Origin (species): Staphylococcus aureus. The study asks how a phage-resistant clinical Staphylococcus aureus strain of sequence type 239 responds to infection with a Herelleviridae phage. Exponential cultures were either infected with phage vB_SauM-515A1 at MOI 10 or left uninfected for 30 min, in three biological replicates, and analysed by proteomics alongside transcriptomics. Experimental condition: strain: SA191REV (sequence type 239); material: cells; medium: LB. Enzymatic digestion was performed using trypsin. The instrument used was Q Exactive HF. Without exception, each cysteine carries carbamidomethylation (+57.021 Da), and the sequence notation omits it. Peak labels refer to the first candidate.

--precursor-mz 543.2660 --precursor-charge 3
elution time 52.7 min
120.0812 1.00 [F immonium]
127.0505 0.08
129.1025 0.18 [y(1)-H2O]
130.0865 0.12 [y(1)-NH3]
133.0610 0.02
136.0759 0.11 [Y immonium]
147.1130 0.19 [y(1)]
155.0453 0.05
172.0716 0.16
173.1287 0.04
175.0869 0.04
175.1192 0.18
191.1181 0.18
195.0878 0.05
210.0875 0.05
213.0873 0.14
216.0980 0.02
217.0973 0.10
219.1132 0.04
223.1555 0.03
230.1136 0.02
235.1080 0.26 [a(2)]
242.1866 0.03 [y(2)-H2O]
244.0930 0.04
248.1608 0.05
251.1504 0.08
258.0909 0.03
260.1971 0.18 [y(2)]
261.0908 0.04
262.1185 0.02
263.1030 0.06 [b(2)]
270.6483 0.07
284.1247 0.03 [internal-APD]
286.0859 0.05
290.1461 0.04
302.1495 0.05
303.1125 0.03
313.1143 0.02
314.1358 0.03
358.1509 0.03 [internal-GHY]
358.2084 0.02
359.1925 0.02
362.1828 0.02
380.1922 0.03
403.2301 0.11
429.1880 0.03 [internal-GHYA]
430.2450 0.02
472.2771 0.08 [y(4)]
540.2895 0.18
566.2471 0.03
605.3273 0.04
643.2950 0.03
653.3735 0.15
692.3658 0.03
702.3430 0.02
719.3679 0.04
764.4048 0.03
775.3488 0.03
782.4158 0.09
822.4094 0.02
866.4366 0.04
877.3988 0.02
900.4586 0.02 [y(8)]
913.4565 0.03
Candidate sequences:
1. FDQSLHGHYAPDIK: leaning
2. FDQSLHGHYAPDLK: doubtful
These differ only by I and L, which have the same mass.
Neutral mass: 1626.776 Da